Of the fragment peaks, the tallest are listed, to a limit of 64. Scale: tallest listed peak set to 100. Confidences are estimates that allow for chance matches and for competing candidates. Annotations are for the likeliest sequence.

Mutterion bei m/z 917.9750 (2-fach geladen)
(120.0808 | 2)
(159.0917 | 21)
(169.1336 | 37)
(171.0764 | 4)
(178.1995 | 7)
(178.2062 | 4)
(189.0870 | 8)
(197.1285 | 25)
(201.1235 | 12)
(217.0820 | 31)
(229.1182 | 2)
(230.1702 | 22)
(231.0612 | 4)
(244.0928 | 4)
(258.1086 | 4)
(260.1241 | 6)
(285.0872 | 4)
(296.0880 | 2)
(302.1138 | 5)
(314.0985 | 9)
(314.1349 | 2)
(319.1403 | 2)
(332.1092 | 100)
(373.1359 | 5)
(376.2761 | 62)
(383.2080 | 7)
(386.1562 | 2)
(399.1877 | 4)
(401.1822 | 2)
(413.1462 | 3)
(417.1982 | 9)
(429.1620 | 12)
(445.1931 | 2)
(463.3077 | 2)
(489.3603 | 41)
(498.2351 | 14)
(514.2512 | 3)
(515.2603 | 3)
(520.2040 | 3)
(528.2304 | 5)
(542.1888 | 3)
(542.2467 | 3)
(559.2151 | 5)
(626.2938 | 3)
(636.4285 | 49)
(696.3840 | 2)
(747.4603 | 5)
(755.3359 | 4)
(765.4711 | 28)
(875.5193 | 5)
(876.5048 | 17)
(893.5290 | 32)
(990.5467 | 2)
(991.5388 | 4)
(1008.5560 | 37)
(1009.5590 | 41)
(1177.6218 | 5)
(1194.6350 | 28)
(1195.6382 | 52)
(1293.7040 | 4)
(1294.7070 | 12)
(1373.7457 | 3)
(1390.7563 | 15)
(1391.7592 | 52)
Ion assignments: {"376.2761": "y(1) +K[TMT6plex]", "489.3603": "y(2) +L", "636.4285": "y(3) +F", "765.4711": "y(4) +E", "893.5290": "y(5) +Q", "1008.5560": "y(6) +D", "1194.6350": "y(7) +W", "1293.7040": "y(8) +V", "1390.7563": "y(9) +P", "217.0820": "b(2) +TD", "332.1092": "b(3) +D", "445.1931": "b(4) +I", "542.2467": "b(5) +P", "747.4603": "y(4)-H2O", "875.5193": "y(5)-H2O", "876.5048": "y(5)-NH3", "990.5467": "y(6)-H2O", "991.5388": "y(6)-NH3", "314.0985": "b(3)-H2O", "189.0870": "a(2)", "417.1982": "a(4)", "514.2512": "a(5)", "169.1336": "internal-PV-CO", "197.1285": "internal-PV", "201.1235": "internal-DI-CO", "229.1182": "internal-DI", "231.0612": "internal-DD", "244.0928": "internal-DQ", "258.1086": "internal-QE", "302.1138": "internal-WD", "373.1359": "internal-DQE", "383.2080": "internal-PVW", "401.1822": "internal-VWD", "498.2351": "internal-PVWD", "520.2040": "internal-DQEF", "559.2151": "internal-WDQE", "626.2938": "internal-PVWDQ", "755.3359": "internal-PVWDQE", "120.0808": "imm. F", "159.0917": "imm. W", "230.1702": "tag ion", "1009.5590": "y(6) isotope"}
Top candidate: TDDIPVWDQEFLK[TMT6plex] (firm)
Molecular formula: C82[13C]4H128N17[15N]O26
Theoretical neutral mass: 1833.9352 Da
Explained intensity: 79%
Cleavages seen: 11 of 12
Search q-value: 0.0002
Protein's organism: Mus musculus
Neutral mass: 1833.935 Da
Residues the ladder does not order: T1-D2

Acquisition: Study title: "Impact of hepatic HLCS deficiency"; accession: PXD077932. Sampled organism(s): Mus musculus. Sample conditions: run type: fraction series; material: liver; genotype: Hlcs floxed; time: 24 h fasted; tmt mix: eGFP-injected control and iCre-injected Hlcs liver knockout; fraction: 19. Digestion protease: trypsin. MS instrument: Orbitrap Fusion Lumos | fragmentation: HCD.